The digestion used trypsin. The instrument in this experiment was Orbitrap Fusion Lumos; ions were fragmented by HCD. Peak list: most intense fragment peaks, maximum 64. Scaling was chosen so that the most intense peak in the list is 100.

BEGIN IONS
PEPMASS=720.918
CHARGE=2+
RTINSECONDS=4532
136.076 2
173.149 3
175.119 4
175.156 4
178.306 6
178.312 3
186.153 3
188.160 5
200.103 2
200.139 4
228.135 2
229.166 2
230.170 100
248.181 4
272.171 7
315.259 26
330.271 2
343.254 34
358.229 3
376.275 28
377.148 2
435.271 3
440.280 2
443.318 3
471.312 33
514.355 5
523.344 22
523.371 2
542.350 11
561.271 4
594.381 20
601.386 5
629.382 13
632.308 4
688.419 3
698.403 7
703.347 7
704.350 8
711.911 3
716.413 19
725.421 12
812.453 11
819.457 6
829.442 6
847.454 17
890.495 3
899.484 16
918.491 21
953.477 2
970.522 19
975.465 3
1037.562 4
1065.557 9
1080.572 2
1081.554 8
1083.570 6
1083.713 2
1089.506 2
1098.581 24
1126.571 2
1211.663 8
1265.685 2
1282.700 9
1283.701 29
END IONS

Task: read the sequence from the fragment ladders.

The precursor, m/z 720.918 with charge state 2+, has neutral mass 1439.821 Da.

y series, C-terminal residue first, counted from water plus a proton (19.018):
y1 376.275: +357.257 = K(+229.16)
y2 523.344: +147.069 = F
y3 594.381: +71.037 = A
y4 725.421: +131.040 = M
y5 812.453: +87.032 = S
y6 899.484: +87.031 = S
y7 970.522: +71.038 = A
y8 1098.581: +128.059 = Q
The gap from the last y ion to the whole peptide (MH+) is 342.25, which corresponds to L/I with the terminal +229.16

b series, reading in from the N-terminus, initial value a proton (1.007):
b1 343.254: +342.247 = L/I with the terminal +229.16
b2 471.312: +128.058 = Q
b3 542.350: +71.038 = A
b4 629.382: +87.032 = S
b5 716.413: +87.031 = S
b6 847.454: +131.041 = M
b7 918.491: +71.037 = A
b8 1065.557: +147.066 = F
Subtract the last b ion from the whole peptide (MH+, less water): 357.26 = K(+229.16)

Answer: the peptide is (tmt)-IQASSMAFK(tmt), with calculated mass 1439.821 Da. The ladders do not distinguish L from I.

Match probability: 99%
Fragment assignments:
* 200.103 = int. QA
* 230.170 = intact tag
* 315.259 = a_1
* 343.254 = b_1
* 376.275 = y_1
* 377.148 = int. ASSM
* 443.318 = a_2
* 471.312 = b_2
* 514.355 = a_3
* 523.344 = y_2
* 542.350 = b_3
* 594.381 = y_3
* 601.386 = a_4
* 629.382 = b_4
* 688.419 = a_5
* 698.403 = b_5-H2O
* 711.911 = precursor-H2O++
* 716.413 = b_5
* 725.421 = y_4
* 812.453 = y_5
* 819.457 = a_6
* 829.442 = b_6-H2O
* 847.454 = b_6
* 890.495 = a_7
* 899.484 = y_6
* 918.491 = b_7
* 970.522 = y_7
* 1037.562 = a_8
* 1065.557 = b_8
* 1080.572 = y_8-H2O
* 1081.554 = y_8-NH3
* 1098.581 = y_8